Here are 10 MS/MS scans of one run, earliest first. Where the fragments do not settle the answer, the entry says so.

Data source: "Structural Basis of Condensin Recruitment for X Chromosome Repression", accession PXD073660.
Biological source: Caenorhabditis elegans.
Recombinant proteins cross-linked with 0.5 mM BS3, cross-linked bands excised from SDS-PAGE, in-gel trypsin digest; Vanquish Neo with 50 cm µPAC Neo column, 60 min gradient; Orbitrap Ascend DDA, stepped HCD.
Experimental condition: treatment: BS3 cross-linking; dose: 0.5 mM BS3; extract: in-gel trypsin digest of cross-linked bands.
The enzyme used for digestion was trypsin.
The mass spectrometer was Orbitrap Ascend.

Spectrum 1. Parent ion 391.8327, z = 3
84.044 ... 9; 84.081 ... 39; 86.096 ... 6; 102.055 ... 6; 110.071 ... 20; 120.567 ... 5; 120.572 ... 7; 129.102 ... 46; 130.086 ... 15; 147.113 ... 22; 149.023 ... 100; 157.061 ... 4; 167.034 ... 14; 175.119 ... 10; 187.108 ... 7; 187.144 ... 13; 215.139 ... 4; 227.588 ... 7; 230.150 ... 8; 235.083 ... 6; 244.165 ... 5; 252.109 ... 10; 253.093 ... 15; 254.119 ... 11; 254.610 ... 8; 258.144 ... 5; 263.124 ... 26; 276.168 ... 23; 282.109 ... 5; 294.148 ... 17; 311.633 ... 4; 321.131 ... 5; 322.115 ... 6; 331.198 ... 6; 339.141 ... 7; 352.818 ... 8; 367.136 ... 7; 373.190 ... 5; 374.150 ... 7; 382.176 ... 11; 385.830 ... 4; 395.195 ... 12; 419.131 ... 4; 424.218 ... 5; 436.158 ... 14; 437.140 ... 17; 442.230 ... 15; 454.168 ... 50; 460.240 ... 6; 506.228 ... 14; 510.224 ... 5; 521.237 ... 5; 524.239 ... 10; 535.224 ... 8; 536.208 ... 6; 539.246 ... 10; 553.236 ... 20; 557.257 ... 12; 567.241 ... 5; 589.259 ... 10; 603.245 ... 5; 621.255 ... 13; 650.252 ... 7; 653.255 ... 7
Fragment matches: y1 +K 147.113, y2 +M[Oxidation] 294.148, y3 +T 395.195, y4 +E 524.239, y5 +N[Ammonia-loss] 621.255, b3 +SNH 339.141, b4 +D 454.168, b4++ 227.588, b5 +V 553.236, b6 +N[Ammonia-loss] 650.252, y1-H2O 129.102, y1-NH3 130.086, y2-CH4SO 230.150, y3-CH4SO 331.198, y4-CH4SO 460.240, y4-H2O 506.228, y5-CH4SO 557.257, y5-H2O 603.245, b3-H2O 321.131, b3-NH3 322.115, b4-H2O 436.158, b4-NH3 437.140, b5-H2O 535.224, b5-NH3 536.208, precursor-H2O+++ 385.830, int NHD 367.136, imm E-H2O 84.044, imm K-NH3 84.081, imm E 102.055, imm H 110.071
Best candidate: SNHDVN[Ammonia-loss]ETM[Oxidation]K (confidence 90%)
Share of listed intensity explained: 52%
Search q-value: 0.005
Organism: Caenorhabditis elegans

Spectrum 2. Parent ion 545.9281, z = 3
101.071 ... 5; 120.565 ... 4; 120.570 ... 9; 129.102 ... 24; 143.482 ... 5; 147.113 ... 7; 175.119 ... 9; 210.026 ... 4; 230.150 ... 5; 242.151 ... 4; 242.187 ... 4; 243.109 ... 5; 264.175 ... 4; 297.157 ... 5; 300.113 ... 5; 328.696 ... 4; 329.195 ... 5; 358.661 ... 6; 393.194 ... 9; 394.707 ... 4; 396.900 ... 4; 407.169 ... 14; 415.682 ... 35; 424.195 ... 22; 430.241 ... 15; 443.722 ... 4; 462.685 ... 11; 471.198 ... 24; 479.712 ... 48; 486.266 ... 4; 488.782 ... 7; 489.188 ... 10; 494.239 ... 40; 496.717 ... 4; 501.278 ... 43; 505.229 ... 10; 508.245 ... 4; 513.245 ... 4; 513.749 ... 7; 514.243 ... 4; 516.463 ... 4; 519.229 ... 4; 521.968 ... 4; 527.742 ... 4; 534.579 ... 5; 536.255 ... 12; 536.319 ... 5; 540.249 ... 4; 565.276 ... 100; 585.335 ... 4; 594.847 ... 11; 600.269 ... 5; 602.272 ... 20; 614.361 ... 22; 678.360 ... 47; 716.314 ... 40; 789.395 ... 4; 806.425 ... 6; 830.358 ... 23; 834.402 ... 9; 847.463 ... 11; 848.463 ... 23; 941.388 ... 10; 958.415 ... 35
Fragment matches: y1 +R 175.119, y3 +AM[Oxidation] 393.194, y4 +T 494.239, y5 +A 565.276, y6 +L 678.360, y7 +Q 806.425, b3 +C[Carbamidomethyl]RD[Carbamidomethyl] 489.188, b4 +L 602.272, b5 +N 716.314, b5++ 358.661, b6 +N 830.358, b6++ 415.682, b7 +Q 958.415, b7++ 479.712, b8++ +L 536.255, y3-CH4SO 329.195, y4-CH4SO 430.241, y5-CH4SO 501.278, y6-CH4SO 614.361, y7-NH3 789.395, y7-H2O++ 394.707, b2-NH3 300.113, b6-NH3++ 407.169, b7-NH3 941.388, b7-NH3++ 471.198, b8-NH3++ 527.742, precursor-NH3+++ 540.249, int QL 242.151, int NQ 243.109, imm Q 101.071
Best candidate: C[Carbamidomethyl]RD[Carbamidomethyl]LNNQLATAM[Oxidation]R (confidence 60%); else [Carbamidomethyl]-C[Carbamidomethyl]RDLNNQLATAM[Oxidation]R (confidence 10%)

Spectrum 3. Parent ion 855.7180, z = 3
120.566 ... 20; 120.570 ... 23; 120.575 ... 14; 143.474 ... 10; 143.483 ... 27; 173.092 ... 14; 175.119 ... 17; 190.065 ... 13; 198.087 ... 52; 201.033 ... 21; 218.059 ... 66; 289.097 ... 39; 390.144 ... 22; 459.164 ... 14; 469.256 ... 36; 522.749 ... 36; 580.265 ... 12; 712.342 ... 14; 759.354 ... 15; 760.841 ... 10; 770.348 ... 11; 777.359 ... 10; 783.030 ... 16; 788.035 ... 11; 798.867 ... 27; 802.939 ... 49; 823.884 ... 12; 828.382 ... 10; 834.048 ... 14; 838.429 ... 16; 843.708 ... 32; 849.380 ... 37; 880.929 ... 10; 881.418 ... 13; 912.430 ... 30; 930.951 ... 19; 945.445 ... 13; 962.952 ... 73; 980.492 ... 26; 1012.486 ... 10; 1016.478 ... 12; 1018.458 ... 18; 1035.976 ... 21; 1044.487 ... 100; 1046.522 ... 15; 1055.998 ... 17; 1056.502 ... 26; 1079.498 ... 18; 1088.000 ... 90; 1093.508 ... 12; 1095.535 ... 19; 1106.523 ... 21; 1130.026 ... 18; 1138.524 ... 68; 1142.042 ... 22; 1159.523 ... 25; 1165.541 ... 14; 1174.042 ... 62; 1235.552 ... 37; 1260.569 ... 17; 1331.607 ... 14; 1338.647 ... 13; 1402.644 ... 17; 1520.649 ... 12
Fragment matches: y1 +R 175.119, y3 +FF 469.256, y5 +QD 712.342, y8 +GKM[Oxidation] 1044.487, y8++ 522.749, y9 +N[Deamidated] 1159.523, y9++ 580.265, y10 +T 1260.569, y11 +A 1331.607, y12 +A 1402.644, y13++ +H 770.348, y14++ +G 798.867, y16++ +LN 912.430, y17++ +T 962.952, y19++ +SY 1088.000, y20++ +T 1138.524, y20+++ 759.354, y21++ +A 1174.042, y21+++ 783.030, b2 +GC[Carbamidomethyl] 218.059, b3 +A 289.097, b4 +T 390.144, b15 1520.649, y8-CH4SO 980.492, y12-CH4SO 1338.647, y17-CH4SO++ 930.951, y18-NH3++ 1035.976, y19-CH4SO++ 1055.998, y20-CH4SO++ 1106.523, y21-CH4SO++ 1142.042, y21-NH3++ 1165.541, b5-H2O 459.164, a2 190.065, precursor-CH4SO+++ 834.048, precursor-H2O+++ 849.380, int AT 173.092, y19-CH4SO++ isotope 1056.502
Best candidate: GC[Carbamidomethyl]ATSYTLNGHAATN[Deamidated]GKM[Oxidation]QDFFR with an M+1 precursor (confidence 80%)

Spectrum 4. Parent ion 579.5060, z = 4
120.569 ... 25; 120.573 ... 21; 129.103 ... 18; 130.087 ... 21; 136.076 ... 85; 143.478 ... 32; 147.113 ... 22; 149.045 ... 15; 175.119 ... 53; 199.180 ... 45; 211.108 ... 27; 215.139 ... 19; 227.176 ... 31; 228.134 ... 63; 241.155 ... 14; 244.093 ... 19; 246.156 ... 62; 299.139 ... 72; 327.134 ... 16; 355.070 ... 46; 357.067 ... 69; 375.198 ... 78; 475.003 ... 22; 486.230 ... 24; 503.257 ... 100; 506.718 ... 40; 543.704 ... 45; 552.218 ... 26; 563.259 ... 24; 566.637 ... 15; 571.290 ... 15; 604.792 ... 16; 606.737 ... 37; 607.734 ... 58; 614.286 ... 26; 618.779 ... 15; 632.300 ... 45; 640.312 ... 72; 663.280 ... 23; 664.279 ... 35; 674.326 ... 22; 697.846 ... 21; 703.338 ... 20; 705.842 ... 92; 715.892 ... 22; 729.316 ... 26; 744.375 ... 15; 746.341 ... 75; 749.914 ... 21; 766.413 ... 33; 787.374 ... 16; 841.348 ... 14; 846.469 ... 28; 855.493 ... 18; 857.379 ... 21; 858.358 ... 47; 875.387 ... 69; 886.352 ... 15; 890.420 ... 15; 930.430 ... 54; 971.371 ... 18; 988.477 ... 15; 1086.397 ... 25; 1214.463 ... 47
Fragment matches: y1 +R 175.119, y2 +A 246.156, y3 +E 375.198, y4 +Q 503.257, y5 +E 632.300, y6 +N 746.341, y7 +E 875.387, y8 +L 988.477, b2 +VQ 228.134, b8 971.371, b9 +D 1086.397, b10 +Q 1214.463, y4-NH3 486.230, y5-H2O 614.286, y6-NH3 729.316, y7-H2O 857.379, y7-NH3 858.358, b2-NH3 211.108
Best candidate: VQLTQM[Oxidation]DDDQLLENEQEAR and an aluminium ion in place of three protons (+23.958 Da), position not fixed by the fragments (confidence 90%)
Organism: Caenorhabditis elegans

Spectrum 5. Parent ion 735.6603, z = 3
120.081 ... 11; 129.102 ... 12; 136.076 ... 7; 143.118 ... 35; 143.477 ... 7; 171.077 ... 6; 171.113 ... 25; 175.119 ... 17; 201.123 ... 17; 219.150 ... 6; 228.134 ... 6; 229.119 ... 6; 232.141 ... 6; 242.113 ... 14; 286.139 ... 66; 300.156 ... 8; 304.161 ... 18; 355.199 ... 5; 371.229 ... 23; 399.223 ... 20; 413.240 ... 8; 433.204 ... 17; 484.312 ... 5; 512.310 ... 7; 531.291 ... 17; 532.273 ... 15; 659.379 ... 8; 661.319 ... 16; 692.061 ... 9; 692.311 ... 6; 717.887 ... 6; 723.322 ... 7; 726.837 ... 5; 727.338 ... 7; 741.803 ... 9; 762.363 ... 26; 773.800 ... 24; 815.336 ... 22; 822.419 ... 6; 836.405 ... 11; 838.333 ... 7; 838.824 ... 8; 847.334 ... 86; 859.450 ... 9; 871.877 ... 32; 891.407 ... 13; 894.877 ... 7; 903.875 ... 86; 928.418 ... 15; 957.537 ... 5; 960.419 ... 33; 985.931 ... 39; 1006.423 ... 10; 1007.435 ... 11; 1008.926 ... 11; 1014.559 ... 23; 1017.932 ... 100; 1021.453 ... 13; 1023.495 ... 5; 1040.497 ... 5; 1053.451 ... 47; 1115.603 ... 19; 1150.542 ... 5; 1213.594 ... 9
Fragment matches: y1 +R 175.119, y2 +E 304.161, y3 +E 433.204, y4 +V 532.273, y5 +E 661.319, y6 +T 762.363, y7 +E 891.407, y8 +D 1006.423, y12++ 773.800, y13++ +F 847.334, y14++ +L 903.875, y15++ +I 960.419, y16++ +D 1017.932, y17++ +A 1053.451, b2 +VA 171.113, b3 +D 286.139, b4 +I 399.223, b5 +L 512.310, b6 +F 659.379, y12-CH4SO++ 741.803, y13-CH4SO++ 815.336, y13-H2O++ 838.333, y13-NH3++ 838.824, y14-CH4SO++ 871.877, y14-H2O++ 894.877, y15-CH4SO++ 928.418, y16-CH4SO++ 985.931, y16-H2O++ 1008.926, y17-CH4SO++ 1021.453, a2 143.118, a4 371.229, a5 484.312, int DI-CO 201.123, int DI 229.119, int ADI 300.156, int ADIL 413.240, imm F 120.081, y8 isotope 1007.435
Best candidate: VADILFNEQM[Oxidation]DETEVEER + a sodium ion in place of a proton (+21.982 Da) (site open) (confidence 90%)
Organism: Caenorhabditis elegans

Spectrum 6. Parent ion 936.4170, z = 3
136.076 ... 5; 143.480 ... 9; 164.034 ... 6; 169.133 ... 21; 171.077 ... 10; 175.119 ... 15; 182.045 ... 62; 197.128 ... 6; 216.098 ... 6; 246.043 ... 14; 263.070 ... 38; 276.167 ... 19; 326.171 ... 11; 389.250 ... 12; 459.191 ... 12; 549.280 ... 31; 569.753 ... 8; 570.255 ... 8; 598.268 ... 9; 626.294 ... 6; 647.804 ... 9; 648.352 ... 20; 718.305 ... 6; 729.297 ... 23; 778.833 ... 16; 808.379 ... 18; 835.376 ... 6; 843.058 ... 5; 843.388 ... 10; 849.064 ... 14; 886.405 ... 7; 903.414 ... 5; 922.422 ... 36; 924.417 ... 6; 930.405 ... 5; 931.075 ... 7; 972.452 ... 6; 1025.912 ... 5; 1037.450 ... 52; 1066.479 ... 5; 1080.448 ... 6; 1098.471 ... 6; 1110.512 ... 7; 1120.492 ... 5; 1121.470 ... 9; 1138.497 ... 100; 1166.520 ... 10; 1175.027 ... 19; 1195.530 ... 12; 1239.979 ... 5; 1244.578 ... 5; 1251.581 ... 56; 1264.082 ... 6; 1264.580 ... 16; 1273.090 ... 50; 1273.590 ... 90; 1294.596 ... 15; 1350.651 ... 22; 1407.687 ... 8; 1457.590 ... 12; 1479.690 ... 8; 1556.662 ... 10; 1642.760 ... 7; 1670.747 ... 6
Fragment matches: y1 +R 175.119, y2 +T 276.167, y3 +I 389.250, y4 +C[Carbamidomethyl] 549.280, y5 +V 648.352, y6 +C[Carbamidomethyl] 808.379, y7 +N 922.422, y8 +D 1037.450, y9 +T 1138.497, y9++ 569.753, y10 +L 1251.581, y10++ 626.294, y11 +V 1350.651, y12 +E 1479.690, y13 +Y 1642.760, y17++ 1110.512, y18++ +E 1175.027, y20++ +PV 1273.090, y20+++ 849.064, b2 +DM[Oxidation] 263.070, b4 +PV 459.191, b11 1457.590, b11++ 729.297, b12 +V 1556.662, b12++ 778.833, b13++ +L 835.376, b17++ 1080.448, y9-H2O 1120.492, y9-NH3 1121.470, y18-NH3++ 1166.520, y20-H2O++ 1264.082, y20-NH3++ 1264.580, precursor-H2O+++ 930.405, int PV-CO 169.133, int PV 197.128, int PVE 326.171, int PVENYD 718.305, imm Y 136.076, y9++ isotope 570.255, y20++ isotope 1273.590
Best candidate: DM[Oxidation]PVENYDK[Carbamidomethyl]YEVLTDNC[Carbamidomethyl]VC[Carbamidomethyl]ITR (confidence 50%); else DM[Oxidation]PVENYD[Carbamidomethyl]KYEVLTDNC[Carbamidomethyl]VC[Carbamidomethyl]ITR (confidence 20%)

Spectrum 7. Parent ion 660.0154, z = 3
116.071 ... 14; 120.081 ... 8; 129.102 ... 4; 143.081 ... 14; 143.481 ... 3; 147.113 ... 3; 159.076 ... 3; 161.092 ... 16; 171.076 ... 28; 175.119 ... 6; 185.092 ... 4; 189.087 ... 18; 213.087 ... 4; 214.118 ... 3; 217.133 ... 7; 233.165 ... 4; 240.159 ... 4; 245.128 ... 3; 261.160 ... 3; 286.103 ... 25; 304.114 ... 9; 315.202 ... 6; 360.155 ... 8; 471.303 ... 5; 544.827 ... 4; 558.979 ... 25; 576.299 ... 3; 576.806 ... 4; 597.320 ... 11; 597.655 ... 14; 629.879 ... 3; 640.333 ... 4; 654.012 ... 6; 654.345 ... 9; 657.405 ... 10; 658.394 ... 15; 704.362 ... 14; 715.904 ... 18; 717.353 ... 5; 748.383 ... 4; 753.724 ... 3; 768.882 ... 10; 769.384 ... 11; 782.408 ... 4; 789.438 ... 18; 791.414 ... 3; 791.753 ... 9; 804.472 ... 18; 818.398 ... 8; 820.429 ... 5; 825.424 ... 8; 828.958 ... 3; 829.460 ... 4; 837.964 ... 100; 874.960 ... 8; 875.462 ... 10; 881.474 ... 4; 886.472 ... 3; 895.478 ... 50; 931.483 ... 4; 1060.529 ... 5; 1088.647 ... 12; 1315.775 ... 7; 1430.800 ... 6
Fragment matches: y1 +K 147.113, y9 1088.647, y9++ 544.827, y11++ +GI 629.879, y12 +G 1315.775, y12++ 658.394, y13 +D 1430.800, y13++ 715.904, y14++ +F 789.438, y15++ +P 837.964, y15+++ 558.979, y16++ +D 895.478, y16+++ 597.320, b2 +ST 189.087, b3 +D 304.114, y1-H2O 129.102, y15-H2O++ 828.958, y15-NH3++ 829.460, y16-H2O++ 886.472, b2-H2O 171.076, b3-H2O 286.103, a2 161.092, precursor-H2O+++ 654.012, precursor-NH3+++ 654.345, int DP-CO 185.092, int DP 213.087, int PF-CO 217.133, int PF 245.128, int DPF 360.155, imm F 120.081, y16+++ isotope 597.655
Best candidate: STDPFDGGIKFS[Formyl]VRPAKK (confidence 15%); else STDPFDGGIK[Formyl]FSVRPAKK (confidence 15%); else STDPFDGGIKFSVRPAK[Formyl]K (confidence 10%)

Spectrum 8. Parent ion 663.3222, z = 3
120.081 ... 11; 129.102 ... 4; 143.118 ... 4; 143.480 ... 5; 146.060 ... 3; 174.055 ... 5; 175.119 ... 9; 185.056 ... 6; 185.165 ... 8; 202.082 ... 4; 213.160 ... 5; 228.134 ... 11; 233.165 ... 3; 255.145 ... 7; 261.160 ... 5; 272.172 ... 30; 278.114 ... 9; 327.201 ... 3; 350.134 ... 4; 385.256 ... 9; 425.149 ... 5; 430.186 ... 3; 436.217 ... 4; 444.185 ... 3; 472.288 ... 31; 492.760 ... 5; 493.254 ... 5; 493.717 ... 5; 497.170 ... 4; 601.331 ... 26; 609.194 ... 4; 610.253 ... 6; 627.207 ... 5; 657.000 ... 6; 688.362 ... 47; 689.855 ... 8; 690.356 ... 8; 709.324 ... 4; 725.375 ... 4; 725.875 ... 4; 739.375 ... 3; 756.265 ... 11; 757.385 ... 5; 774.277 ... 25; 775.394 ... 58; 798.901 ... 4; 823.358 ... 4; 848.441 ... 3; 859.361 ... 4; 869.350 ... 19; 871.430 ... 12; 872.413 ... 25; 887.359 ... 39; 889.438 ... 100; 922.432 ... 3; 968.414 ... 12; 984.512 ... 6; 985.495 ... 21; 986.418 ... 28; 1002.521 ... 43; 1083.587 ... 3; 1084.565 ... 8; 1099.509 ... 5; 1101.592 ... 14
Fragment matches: y1 +R 175.119, y2 +P 272.172, y3 +L 385.256, y4 +S 472.288, y5 +E 601.331, y6 +S 688.362, y7 +S 775.394, y8 +N 889.438, y9 +L 1002.521, y10 +V 1101.592, b2 +SW[Trp->Kynurenin] 278.114, b3 +M[Oxidation] 425.149, b5 +SD 627.207, b6 +F 774.277, b7 +I 887.359, b9 +VL 1099.509, y2-NH3 255.145, y4-NH3++ 228.134, y7-H2O 757.385, y8-H2O 871.430, y8-NH3 872.413, y8-H2O++ 436.217, y9-H2O 984.512, y9-NH3 985.495, y9-H2O++ 492.760, y9-NH3++ 493.254, y10-H2O 1083.587, y10-NH3 1084.565, b5-H2O 609.194, b6-H2O 756.265, b7-CH4SO 823.358, b7-H2O 869.350, b8-CH4SO 922.432, b8-H2O 968.414, a7 859.361, int IV-CO 185.165, int NS 202.082, int IV 213.160, int FI-CO 233.165, int FI 261.160, int VLN 327.201, int SDF 350.134, int M[Oxidation]SDF 497.170, imm F 120.081
Best candidate: SW[Trp->Kynurenin]M[Oxidation]SDFIVLNSSESLPR (confidence 90%)
Share of listed intensity explained: 85%
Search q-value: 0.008
Organism: Caenorhabditis elegans

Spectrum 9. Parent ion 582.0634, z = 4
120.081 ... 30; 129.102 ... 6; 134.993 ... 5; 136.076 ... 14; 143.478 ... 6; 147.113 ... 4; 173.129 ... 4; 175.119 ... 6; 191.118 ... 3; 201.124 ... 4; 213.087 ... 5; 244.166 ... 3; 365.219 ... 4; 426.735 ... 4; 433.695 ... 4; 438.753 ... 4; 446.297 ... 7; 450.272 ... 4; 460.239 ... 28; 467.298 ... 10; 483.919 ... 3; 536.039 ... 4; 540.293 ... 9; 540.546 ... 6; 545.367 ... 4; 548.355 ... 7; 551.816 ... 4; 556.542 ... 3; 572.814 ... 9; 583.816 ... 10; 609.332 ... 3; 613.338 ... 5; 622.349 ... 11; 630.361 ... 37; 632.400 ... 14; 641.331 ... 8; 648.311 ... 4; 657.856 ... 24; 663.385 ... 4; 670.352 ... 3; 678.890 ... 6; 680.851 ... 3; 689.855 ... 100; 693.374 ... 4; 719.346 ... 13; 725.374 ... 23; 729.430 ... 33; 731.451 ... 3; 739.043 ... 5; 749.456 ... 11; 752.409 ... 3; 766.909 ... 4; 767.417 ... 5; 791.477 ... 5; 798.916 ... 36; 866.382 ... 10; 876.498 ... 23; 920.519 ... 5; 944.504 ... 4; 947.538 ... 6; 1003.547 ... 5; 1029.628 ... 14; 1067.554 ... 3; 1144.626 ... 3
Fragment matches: y1 +R 175.119, y4 +FLL 548.355, y5 +D 663.385, y6 +K 791.477, y7 +E 920.519, y8 +M[Oxidation] 1067.554, y9++ +V 583.816, y10++ +D 641.331, y11++ +P 689.855, y11+++ 460.239, y12++ +A 725.374, y12+++ 483.919, y13++ +F 798.916, b4 467.298, b5 +Y 630.361, b6 +V 729.430, b6++ 365.219, b7 +F 876.498, b7++ 438.753, b8 +A 947.538, y9-CH4SO++ 551.816, y10-CH4SO++ 609.332, y11-CH4SO++ 657.856, y11-H2O++ 680.851, y12-CH4SO++ 693.374, y13-CH4SO++ 766.909, b4-NH3 450.272, b5-NH3 613.338, int PD 213.087, imm F 120.081, imm Y 136.076, y13-CH4SO++ isotope 767.417
Best candidate: [Delta:H(2)C(2)]-KAIQYVFAPDVM[Oxidation]EKDFLLR (confidence 30%)

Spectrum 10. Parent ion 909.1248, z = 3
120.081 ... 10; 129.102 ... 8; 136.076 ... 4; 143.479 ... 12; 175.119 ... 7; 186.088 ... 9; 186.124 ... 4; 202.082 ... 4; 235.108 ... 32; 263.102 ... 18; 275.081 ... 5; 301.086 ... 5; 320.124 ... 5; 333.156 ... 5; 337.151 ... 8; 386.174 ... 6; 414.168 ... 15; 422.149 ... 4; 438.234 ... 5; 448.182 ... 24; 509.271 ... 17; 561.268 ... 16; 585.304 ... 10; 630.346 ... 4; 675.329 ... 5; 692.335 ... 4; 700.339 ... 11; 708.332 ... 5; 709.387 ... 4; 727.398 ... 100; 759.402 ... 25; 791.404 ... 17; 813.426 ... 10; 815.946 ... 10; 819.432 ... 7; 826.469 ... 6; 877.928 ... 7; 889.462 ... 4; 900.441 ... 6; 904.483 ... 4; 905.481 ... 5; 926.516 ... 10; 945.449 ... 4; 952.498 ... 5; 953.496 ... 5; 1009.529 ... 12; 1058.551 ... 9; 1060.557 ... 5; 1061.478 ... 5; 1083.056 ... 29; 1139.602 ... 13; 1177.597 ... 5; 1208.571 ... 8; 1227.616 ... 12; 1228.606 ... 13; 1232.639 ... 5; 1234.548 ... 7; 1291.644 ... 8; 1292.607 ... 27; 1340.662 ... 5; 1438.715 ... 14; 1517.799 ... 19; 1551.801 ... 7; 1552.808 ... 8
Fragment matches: y6 630.346, y7 +P 727.398, y8 +V 826.469, y15 1517.799, y15++ 759.402, y16++ +L 815.946, y18++ +C[Carbamidomethyl]L 952.498, y19++ +N 1009.529, y20++ +F 1083.056, y21++ +I 1139.602, b2 +DF 263.102, b3 +G 320.124, b4 +Q 448.182, b5 +I 561.268, b6 +F 708.332, b10 1208.571, y7-H2O 709.387, a2 235.108, int GQ 186.088, int GK 186.124, int NC[Carbamidomethyl] 275.081, int FGQ 333.156, int FNC[Carbamidomethyl] 422.149, int PPEGK 509.271, imm F 120.081
Best candidate: DFGQIFNC[Carbamidomethyl]LLPDAHASLVPPEGKTV (confidence 90%)
Share of listed intensity explained: 55%
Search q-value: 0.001
Organism: Caenorhabditis elegans
Termini: one end was not made by the enzyme